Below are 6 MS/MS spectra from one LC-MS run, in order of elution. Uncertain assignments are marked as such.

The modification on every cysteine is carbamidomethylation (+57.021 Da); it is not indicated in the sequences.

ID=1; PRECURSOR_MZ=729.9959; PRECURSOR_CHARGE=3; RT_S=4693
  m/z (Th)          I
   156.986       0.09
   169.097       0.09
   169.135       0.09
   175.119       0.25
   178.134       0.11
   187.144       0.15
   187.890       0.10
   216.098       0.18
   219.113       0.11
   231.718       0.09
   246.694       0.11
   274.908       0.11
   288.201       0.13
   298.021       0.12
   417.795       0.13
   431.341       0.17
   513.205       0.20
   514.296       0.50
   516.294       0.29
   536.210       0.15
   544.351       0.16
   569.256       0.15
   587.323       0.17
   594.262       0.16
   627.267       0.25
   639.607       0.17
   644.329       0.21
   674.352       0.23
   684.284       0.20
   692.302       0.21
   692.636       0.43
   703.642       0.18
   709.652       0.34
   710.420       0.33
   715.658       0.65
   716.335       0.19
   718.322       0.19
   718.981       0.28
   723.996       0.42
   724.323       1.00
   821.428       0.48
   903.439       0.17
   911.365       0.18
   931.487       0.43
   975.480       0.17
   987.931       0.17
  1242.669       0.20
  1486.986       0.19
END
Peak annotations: {"y1": 175.12, "a2": 187.14, "int SAG": 216.10, "b9^2": 513.21, "y5": 516.29, "y6": 587.32, "y7": 674.35, "b12^2": 684.28, "y19^3": 692.30, "y19^3 isotope": 692.64, "precursor-H2O^3": 724.00, "precursor-NH3^3": 724.32, "y8": 821.43, "b8": 911.37}
Peptide: LTGFHETSNINDFSAGVANR, carrying a calcium ion in place of two protons (+37.947 Da) at an undetermined site [possible]

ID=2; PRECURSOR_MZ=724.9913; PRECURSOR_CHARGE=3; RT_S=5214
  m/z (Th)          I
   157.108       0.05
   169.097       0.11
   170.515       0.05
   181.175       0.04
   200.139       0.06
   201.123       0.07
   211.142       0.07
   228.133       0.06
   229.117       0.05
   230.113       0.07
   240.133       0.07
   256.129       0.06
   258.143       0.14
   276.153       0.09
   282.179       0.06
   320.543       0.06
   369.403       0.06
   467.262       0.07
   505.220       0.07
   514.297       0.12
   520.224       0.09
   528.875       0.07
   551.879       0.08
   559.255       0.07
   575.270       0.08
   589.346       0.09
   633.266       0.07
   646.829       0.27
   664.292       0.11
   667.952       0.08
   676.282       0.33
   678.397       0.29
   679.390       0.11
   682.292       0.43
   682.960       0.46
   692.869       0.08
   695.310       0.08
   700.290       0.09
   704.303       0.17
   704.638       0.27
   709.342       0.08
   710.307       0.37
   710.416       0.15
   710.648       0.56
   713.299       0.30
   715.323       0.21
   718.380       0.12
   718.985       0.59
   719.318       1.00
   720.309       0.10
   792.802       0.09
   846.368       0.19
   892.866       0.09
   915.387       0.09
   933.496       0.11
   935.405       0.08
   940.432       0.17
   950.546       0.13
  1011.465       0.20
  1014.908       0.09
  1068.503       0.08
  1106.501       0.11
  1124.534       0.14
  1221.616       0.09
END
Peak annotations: nothing assigned
Peptide: unknown

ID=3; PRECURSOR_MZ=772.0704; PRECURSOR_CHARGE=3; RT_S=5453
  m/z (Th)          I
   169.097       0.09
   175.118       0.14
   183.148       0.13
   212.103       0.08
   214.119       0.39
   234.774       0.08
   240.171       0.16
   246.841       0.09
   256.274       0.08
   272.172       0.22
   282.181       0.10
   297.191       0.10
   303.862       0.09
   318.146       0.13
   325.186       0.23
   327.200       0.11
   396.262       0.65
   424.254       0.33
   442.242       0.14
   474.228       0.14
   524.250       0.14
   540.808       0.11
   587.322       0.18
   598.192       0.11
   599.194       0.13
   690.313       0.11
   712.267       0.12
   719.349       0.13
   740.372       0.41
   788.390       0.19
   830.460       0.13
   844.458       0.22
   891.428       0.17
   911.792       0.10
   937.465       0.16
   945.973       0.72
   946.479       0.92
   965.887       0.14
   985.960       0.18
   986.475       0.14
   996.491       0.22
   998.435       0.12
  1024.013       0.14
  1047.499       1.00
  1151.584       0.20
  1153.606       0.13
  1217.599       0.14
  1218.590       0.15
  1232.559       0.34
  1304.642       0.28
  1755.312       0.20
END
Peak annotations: {"y1": 175.12, "a3": 240.17, "y2": 272.17, "a4": 297.19, "int P[Oxidation]GF": 318.15, "b4": 325.19, "a5": 396.26, "b5": 424.25, "y4": 442.24, "y10^2": 524.25, "int P[Oxidation]GFVGI": 587.32, "y7": 740.37, "y19-NH3^2": 937.47, "y19^2": 945.97, "y19^2 isotope": 946.48, "y21^2": 1024.01, "y10": 1047.50, "y12": 1217.60, "y13": 1304.64}
Peptide: GPIGVP[Oxidation]GFVGISGIP[Oxidation]GHP[Oxidation]GQP[Oxidation]GPR [unlikely]

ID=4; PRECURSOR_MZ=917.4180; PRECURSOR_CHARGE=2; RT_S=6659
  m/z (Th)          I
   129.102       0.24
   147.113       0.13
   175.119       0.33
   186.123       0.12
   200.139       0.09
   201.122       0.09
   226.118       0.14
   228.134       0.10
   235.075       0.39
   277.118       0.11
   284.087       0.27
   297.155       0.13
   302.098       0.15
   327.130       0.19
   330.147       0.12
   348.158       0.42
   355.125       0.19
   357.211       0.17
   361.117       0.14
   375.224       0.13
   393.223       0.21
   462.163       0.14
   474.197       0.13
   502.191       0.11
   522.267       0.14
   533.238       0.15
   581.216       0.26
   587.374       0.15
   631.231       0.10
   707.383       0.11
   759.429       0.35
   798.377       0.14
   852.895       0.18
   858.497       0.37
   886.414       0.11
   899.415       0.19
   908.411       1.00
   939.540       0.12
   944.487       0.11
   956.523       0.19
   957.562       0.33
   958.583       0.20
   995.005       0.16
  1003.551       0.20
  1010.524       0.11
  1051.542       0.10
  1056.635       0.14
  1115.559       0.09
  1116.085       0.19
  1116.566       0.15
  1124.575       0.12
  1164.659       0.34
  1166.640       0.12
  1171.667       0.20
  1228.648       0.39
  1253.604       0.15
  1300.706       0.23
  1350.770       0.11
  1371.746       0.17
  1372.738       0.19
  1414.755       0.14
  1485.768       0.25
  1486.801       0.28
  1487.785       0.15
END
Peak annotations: {"y1": 175.12, "y3": 393.22, "y4": 522.27, "b5": 581.22, "y6": 798.38, "precursor-H2O^2": 908.41, "y8": 1010.52, "y9": 1124.58, "y10": 1253.60}
Peptide: ESVQDENLVFEEFAR with a sodium ion in place of a proton (+21.982 Da) (unlocalised) [likely]

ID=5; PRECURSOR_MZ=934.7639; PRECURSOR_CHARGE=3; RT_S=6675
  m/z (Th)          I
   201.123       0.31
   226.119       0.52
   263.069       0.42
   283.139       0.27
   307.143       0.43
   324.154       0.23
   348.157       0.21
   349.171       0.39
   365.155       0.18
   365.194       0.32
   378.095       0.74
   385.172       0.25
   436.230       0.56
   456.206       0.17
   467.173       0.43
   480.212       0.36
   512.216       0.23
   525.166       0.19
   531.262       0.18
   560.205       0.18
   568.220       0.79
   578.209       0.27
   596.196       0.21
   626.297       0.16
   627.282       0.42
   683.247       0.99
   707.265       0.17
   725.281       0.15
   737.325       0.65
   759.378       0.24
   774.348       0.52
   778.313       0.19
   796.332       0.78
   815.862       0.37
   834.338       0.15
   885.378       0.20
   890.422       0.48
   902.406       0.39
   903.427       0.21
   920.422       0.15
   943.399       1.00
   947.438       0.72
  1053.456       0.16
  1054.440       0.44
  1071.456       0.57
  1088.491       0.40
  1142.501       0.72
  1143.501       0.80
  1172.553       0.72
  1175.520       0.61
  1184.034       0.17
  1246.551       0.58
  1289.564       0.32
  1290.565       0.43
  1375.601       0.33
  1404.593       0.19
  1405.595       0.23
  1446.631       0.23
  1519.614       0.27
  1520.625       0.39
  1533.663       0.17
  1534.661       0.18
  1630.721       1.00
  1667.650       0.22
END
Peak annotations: {"int GPQ": 283.14, "int PPE": 324.15, "y3": 349.17, "b3": 365.19, "int PSAE": 385.17, "b4": 436.23, "int PSAEA": 456.21, "y4": 480.21, "int PPEMG": 512.22, "b12-H2O^2": 626.30, "y5": 627.28, "b7": 759.38, "y6": 774.35, "y14^2": 815.86, "y7-NH3": 885.38, "b8": 890.42, "y7": 902.41, "b9": 947.44, "y8-NH3": 1071.46, "y8": 1088.49, "b11": 1172.55, "y9": 1175.52, "y21^2": 1184.03, "y10": 1246.55, "y11": 1375.60, "y12": 1446.63, "y13": 1533.66, "y13 isotope": 1534.66, "y14": 1630.72}
Peptide: VQHAPPEMGPQPSAEASWQFFMSDK [confident]
Modifications: none | Theoretical neutral mass: 2801.2578 Da | Taxon: Mus musculus | Order not shown by the fragments: V1-H3, P5-E7, P10-Q11, S23-K25

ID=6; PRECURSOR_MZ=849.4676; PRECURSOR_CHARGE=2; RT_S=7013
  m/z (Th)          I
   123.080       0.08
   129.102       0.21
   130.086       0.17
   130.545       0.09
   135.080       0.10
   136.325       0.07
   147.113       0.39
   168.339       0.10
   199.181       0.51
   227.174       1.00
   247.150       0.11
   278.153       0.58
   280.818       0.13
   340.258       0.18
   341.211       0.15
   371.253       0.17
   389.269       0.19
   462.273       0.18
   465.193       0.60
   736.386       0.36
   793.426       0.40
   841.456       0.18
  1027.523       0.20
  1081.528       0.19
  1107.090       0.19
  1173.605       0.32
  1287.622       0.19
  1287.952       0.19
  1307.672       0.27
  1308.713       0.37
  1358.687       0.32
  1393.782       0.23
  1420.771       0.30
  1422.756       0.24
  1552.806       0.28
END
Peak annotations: {"y1-H2O": 129.10, "y1-NH3": 130.09, "y1": 147.11, "a2": 199.18, "b2": 227.17, "y2": 278.15, "b3": 340.26, "y4": 462.27, "y13^2": 736.39, "y10": 1173.61, "y11": 1287.62, "b12": 1307.67, "y12": 1358.69, "b13": 1420.77}
Peptide: ILLANFLAQTEALMK and a sodium ion in place of a proton (+21.982 Da), position not fixed by the fragments [probable]

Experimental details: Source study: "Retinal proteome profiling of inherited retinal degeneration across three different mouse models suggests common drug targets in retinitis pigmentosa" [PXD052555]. Organism(s): Mus musculus. Sample details: material: retina; genotype: Pde6b rd10 homozygous; health: retinitis pigmentosa model; time: postnatal day 38; setting: dark rearing to postnatal day 28, then cyclic light rearing for 9 days; sex: female. Proteins were digested with trypsin. Peptides were fragmented with HCD and the spectra were recorded on Q Exactive.